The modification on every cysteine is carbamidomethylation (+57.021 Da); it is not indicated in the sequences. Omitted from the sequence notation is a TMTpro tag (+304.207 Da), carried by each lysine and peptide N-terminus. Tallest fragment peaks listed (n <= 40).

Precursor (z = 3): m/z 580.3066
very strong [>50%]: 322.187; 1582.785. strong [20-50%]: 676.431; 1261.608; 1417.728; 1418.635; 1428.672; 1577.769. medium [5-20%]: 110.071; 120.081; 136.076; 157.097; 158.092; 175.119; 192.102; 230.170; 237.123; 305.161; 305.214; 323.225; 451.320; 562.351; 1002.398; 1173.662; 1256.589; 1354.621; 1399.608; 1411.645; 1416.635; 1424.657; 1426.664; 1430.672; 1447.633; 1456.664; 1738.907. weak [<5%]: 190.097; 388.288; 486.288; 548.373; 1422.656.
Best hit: KCFEEDFR (firm)
Mods: only the fixed ones
Formula: C65[13C]14H121N15[15N]4O22S
Mass error: -1.5 ppm
Backbone bonds with an ion: 4 of 7
Source protein: Striatin-interacting protein 1 (Strip1, G3V8E2)
Taxon: Rattus norvegicus
Precursor neutral mass: 1737.898 Da
Residues the ladder does not order: C2-E4, E5-D6
Peaks accounted for:
175.119 → y1
322.187 → y2
1002.398 → y7
1173.662 → b4
1417.728 → b6
158.092 → y1-17
305.161 → y2-17
1738.907 → precursor
120.081 → imm(F)
305.214 → whole tag

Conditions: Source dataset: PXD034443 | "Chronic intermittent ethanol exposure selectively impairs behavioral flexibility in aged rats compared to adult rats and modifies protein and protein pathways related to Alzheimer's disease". The analysed material came from Rattus norvegicus. Sample details: material: hippocampus; time: young adult (8 weeks old at start); tmt mix: ethanol gavage and water gavage rats; fraction: 1. The digest was prepared with trypsin. The data come from Q Exactive HF.